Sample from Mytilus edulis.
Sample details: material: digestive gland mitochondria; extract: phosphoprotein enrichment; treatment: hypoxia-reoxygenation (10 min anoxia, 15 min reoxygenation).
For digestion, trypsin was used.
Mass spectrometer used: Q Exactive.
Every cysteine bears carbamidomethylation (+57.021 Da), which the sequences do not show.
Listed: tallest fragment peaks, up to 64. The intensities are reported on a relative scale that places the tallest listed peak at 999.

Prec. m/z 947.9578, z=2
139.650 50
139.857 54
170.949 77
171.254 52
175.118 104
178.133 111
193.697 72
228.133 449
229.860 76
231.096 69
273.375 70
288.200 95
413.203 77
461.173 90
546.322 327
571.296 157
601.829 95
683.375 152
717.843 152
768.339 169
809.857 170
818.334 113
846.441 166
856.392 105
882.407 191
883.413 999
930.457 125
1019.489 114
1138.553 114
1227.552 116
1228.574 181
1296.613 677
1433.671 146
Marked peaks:
ion	m/z
y5	546.32
y6	683.38
y7	846.44
y9	1138.55
y11	1296.61
y12	1433.67
b2	228.13
y15-H2O²⁺	882.41
Top hit: LNFSHGTYEYHGQTIK
Certainty: 90%
Mods: none | Chemical formula: C86H123N23O26 | Mass error: +0.0 ppm | Cleavages seen: 7 of 15 | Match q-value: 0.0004 | Source protein: Pyruvate kinase (MEDL_53070, A0A8S3U4G4) | Location: 200-215 | Measured neutral mass: 1893.901 Da | Order taken from the database: L1-N2, F3-S4, G6-T7, Y8-E9, G12-K16